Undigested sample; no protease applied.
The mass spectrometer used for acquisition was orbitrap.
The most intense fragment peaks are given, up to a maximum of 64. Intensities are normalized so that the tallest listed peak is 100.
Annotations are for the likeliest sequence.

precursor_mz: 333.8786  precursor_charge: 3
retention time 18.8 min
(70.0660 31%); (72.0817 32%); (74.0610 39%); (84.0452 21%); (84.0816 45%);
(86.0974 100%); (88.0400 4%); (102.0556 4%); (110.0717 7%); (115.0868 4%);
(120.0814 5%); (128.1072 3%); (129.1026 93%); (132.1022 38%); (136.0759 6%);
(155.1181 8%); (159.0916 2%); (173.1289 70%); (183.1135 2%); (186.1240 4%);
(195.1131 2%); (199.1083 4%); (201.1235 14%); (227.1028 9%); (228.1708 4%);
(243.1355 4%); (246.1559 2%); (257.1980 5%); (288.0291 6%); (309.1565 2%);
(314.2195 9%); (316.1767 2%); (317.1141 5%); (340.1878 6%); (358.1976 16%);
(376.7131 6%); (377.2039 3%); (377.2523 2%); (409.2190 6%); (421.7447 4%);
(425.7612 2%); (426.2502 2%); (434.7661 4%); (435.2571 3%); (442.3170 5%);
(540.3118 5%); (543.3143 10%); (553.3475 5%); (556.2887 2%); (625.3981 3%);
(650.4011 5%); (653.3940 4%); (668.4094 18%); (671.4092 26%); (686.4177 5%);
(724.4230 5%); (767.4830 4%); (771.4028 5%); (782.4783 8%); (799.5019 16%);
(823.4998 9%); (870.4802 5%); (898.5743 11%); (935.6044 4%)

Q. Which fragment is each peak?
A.
y1 +L: 132.10
y3 +PE: 358.20
y5 +GK: 543.31
y6 +K: 671.41
y7 +K: 799.50
y8 +V: 898.57
b2 +TV: 201.12
b8(2+): 434.77
y2-H2O: 243.14
y3-H2O: 340.19
y6-H2O: 653.39
y7-NH3: 782.48
b2-H2O: 183.11
b6-NH3: 625.40
b8-H2O(2+): 425.76
b8-NH3(2+): 426.25
a1: 74.06
a2: 173.13
KG internal: 186.12
PE-CO internal: 199.11
PE internal: 227.10
VK internal: 228.17
KK internal: 257.20
KKG internal: 314.22
KKGK internal: 442.32
imm. P: 70.07
imm. V: 72.08
imm. E-H2O: 84.05
imm. K-NH3: 84.08
imm. L/I: 86.10
imm. E: 102.06

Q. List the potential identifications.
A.
* TVKKGKPEL | 99%